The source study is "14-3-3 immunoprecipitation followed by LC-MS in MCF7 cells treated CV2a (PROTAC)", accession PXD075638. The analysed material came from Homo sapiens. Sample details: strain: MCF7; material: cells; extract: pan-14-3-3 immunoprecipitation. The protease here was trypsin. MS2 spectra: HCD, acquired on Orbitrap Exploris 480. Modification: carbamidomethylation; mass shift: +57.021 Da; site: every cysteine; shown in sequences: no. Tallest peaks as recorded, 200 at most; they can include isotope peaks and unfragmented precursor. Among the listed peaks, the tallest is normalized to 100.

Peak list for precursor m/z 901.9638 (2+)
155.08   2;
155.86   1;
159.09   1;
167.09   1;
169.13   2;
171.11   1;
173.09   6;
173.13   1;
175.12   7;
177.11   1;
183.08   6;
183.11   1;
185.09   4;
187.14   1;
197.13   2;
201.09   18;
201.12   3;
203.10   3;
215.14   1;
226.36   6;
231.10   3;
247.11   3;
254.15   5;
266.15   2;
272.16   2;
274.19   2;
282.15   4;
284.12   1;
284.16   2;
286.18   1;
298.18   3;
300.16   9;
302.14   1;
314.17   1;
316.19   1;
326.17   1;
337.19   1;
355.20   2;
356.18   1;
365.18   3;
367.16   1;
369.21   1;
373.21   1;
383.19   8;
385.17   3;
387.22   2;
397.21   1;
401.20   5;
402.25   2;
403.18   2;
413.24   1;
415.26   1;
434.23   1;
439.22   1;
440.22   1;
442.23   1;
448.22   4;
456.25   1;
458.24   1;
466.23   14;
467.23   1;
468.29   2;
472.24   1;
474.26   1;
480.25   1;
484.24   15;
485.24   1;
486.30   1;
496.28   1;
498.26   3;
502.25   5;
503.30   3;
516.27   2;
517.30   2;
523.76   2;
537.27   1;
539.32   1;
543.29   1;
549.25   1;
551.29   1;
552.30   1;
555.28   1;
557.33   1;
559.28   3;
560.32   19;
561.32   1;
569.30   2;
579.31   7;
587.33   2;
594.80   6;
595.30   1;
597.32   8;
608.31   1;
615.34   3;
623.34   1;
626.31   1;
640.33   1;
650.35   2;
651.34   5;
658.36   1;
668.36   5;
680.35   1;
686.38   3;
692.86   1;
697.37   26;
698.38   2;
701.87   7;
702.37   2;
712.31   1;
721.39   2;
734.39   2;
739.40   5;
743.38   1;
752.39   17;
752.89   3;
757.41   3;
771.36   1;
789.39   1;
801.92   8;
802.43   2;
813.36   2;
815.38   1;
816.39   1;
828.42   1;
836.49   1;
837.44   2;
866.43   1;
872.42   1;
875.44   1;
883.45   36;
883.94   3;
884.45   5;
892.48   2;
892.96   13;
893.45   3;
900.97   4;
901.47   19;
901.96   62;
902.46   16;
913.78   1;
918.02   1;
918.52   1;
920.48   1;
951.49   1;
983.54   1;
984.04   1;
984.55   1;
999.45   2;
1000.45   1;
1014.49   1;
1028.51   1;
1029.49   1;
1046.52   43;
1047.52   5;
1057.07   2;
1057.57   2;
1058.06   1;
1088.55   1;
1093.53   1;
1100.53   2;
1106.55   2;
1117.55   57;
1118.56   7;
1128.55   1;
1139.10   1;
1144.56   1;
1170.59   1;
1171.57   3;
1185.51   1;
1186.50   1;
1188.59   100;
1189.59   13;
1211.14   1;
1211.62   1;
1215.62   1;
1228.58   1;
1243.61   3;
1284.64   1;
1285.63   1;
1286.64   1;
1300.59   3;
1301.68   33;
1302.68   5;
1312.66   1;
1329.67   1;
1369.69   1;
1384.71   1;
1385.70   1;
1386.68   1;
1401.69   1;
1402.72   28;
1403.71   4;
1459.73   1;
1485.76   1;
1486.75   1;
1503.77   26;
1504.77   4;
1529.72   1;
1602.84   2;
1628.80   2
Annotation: 175.12 y1 +R; 274.19 y2 +V; 402.25 y3 +Q; 503.30 y4 +T; 560.32 y5 +G; 697.37 y6 +H; 883.45 y7 +W; 1046.52 y8 +Y; 523.76 y8^2; 1117.55 y9 +A; 559.28 y9^2; 1188.59 y10 +A; 594.80 y10^2; 1301.68 y11 +I; 651.34 y11^2; 1402.72 y12 +T; 701.87 y12^2; 1503.77 y13 +T; 752.39 y13^2; 1602.84 y14 +V; 801.92 y14^2; 837.44 y15^2 +A; 201.09 b2 +EA; 300.16 b3 +V; 401.20 b4 +T; 502.25 b5 +T; 615.34 b6 +I; 686.38 b7 +A; 757.41 b8 +A; 920.48 b9 +Y; 1106.55 b10 +W; 1243.61 b11 +H; 1401.69 b13 +GT; 1628.80 b15 +QV; 543.29 y5-NH3; 680.35 y6-NH3; 866.43 y7-NH3; 1028.51 y8-H2O; 1029.49 y8-NH3; 1100.53 y9-NH3; 1170.59 y10-H2O; 1171.57 y10-NH3; 1284.64 y11-NH3; 1384.71 y12-H2O; 1385.70 y12-NH3; 692.86 y12-H2O^2; 1485.76 y13-H2O; 743.38 y13-H2O^2; 183.08 b2-H2O; 282.15 b3-H2O; 383.19 b4-H2O; 484.24 b5-H2O; 597.32 b6-H2O; 668.36 b7-H2O; 739.40 b8-H2O; 1088.55 b10-H2O; 173.09 a2; 272.16 a3; 474.26 a5; 892.48 a9; 1215.62 a11; 892.96 prec-H2O^2; 901.96 prec^2; 171.11 int AV; 173.13 int VT-CO; 185.09 int TT-H2O; 187.14 int TI-CO; 197.13 int TI-H2O; 201.12 int VT; 203.10 int TT; 215.14 int TI; 286.18 int TIA; 298.18 int TTI-H2O; 316.19 int TTI; 387.22 int TTIA; 159.09 immonium W; 485.24 b5-H2O iso1; 561.32 y5 iso1; 595.30 y10^2 iso1; 698.38 y6 iso1; 702.37 y12^2 iso1; 752.89 y13^2 iso1; 802.43 y14^2 iso1; 884.45 y7 iso1; 902.46 prec^2 iso1; 1047.52 y8 iso1; 1118.56 y9 iso1; 1189.59 y10 iso1; 1285.63 y11-NH3 iso1; 1286.64 y11-NH3 iso2; 1302.68 y11 iso1; 1486.75 y13-H2O iso1; 1504.77 y13 iso1
Assignment: EAVTTIAAYWHGTQVR (prob. 99%)
Theoretical neutral mass: 1801.9111 Da | Share of listed intensity explained: 79% | Cleavages seen: 15 of 15 | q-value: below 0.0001 | Protein match: Isoform 2 of Unconventional myosin-Ib (MYO1B, O43795-2) | Position in protein: 781-796 | Protein's organism: Homo sapiens